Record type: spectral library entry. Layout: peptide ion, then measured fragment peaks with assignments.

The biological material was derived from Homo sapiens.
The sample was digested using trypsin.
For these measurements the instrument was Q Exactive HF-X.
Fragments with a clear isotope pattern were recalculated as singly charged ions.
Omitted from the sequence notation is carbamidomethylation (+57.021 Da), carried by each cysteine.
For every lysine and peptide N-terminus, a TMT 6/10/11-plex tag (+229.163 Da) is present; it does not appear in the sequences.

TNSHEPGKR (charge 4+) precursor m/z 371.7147
102.0552 Th, 0.03 [imm(E)]
110.0716 Th, 0.59 [imm(H)]
111.0555 Th, 0.02
112.0871 Th, 0.02 [imm(R-NH3)]
116.0708 Th, 0.02
158.0929 Th, 0.02 [y1-NH3]
167.0558 Th, 0.02
168.0555 Th, 0.02
173.1500 Th, 0.02
175.1196 Th, 0.11 [y1]
179.0932 Th, 0.02
197.1039 Th, 0.02 [SH-CO internal]
209.0927 Th, 0.02
214.5288 Th, 0.04
225.0988 Th, 0.02 [SH internal]
230.1709 Th, 0.16 [whole tag]
239.1145 Th, 0.03 [HE-CO internal]
248.1814 Th, 0.02
249.0987 Th, 0.02 [HE-H2O internal]
267.1097 Th, 0.04 [HE internal]
268.9792 Th, 0.05
269.9786 Th, 0.07
285.0107 Th, 0.51
286.0103 Th, 1.00
295.2044 Th, 0.03 [y3++]
300.0627 Th, 0.09
303.0212 Th, 0.06
312.1784 Th, 0.04
331.2185 Th, 0.10 [b1]
340.0400 Th, 0.03
348.2455 Th, 0.02
355.0709 Th, 0.04
356.0712 Th, 0.86
374.0819 Th, 0.06
417.2672 Th, 0.04 [a2]
445.2623 Th, 0.21 [b2]
504.2995 Th, 0.15 [a3]
511.2958 Th, 0.02 [y7-H2O++]
512.3423 Th, 0.02 [PGK internal]
514.2839 Th, 0.09 [b3-H2O]
528.3239 Th, 0.09
529.3676 Th, 0.03
530.3510 Th, 0.02
531.3359 Th, 0.03
532.2948 Th, 0.27 [b3]
532.3340 Th, 0.03
572.3740 Th, 0.02 [y3-NH3]
606.3212 Th, 0.04
624.3318 Th, 0.10
641.3593 Th, 0.28 [a4]
669.3541 Th, 0.07 [b4]
669.4263 Th, 0.10 [y4-NH3]
686.4536 Th, 0.94 [y4]
797.4855 Th, 0.12 [y5-H2O]
798.3950 Th, 0.02 [b5]
815.4962 Th, 0.21 [y5]
825.4807 Th, 0.02
916.5325 Th, 0.02
952.5558 Th, 0.16 [y6]
1039.5872 Th, 0.03 [y7]
1153.6279 Th, 0.02 [y8]
1465.8301 Th, 0.04
1482.9268 Th, 0.02
1483.8439 Th, 0.08 [precursor]
Posterior probability: 99%

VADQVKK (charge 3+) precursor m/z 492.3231
110.0712 Th, 0.09
155.1260 Th, 0.02
158.1360 Th, 0.01
173.1496 Th, 0.02
174.0551 Th, 0.01
175.1190 Th, 0.02
176.1597 Th, 0.02
178.0531 Th, 0.01
186.1530 Th, 0.02
188.1595 Th, 0.02
230.1701 Th, 0.33 [whole tag]
248.1807 Th, 0.01
301.2433 Th, 0.07 [a1]
329.2390 Th, 0.07 [b1]
367.2699 Th, 0.01 [y2++]
372.2810 Th, 0.01 [a2]
376.2756 Th, 0.10 [y1]
400.2756 Th, 0.04 [b2]
416.8043 Th, 0.02 [y3++]
417.3020 Th, 0.04
471.8271 Th, 0.01
472.3223 Th, 0.03 [y4-NH3++]
490.3182 Th, 0.02
513.3350 Th, 0.01
515.3030 Th, 0.16 [b3]
576.4057 Th, 0.01
579.4149 Th, 0.02
590.3494 Th, 0.02
605.3458 Th, 0.02
618.3439 Th, 0.04
643.3619 Th, 0.04 [b4]
709.3979 Th, 0.02
727.4084 Th, 0.02
733.5347 Th, 0.02 [y2]
742.4301 Th, 0.03 [b5]
785.5091 Th, 0.02
788.5195 Th, 0.01
802.5375 Th, 0.01
803.5345 Th, 0.02
806.5432 Th, 0.02
917.5615 Th, 0.01
960.6612 Th, 0.18 [y4]
988.6030 Th, 0.01
989.5981 Th, 0.02
992.6066 Th, 0.03
1075.6880 Th, 0.04 [y5]
1088.6686 Th, 0.02
1091.6746 Th, 0.01
1099.6880 Th, 0.02 [b6]
1117.6985 Th, 0.05
1141.6755 Th, 0.02
1146.7260 Th, 0.14 [y6]
1148.6971 Th, 0.02
1158.7065 Th, 0.06
1160.6982 Th, 0.10
1164.7255 Th, 0.06
1166.7180 Th, 0.08
1245.7939 Th, 0.08
1299.8059 Th, 0.05
1302.8160 Th, 0.04
1316.8302 Th, 0.45
1319.8362 Th, 0.70
1456.9393 Th, 0.01
1474.9575 Th, 1.00 [precursor]
Posterior probability: 99%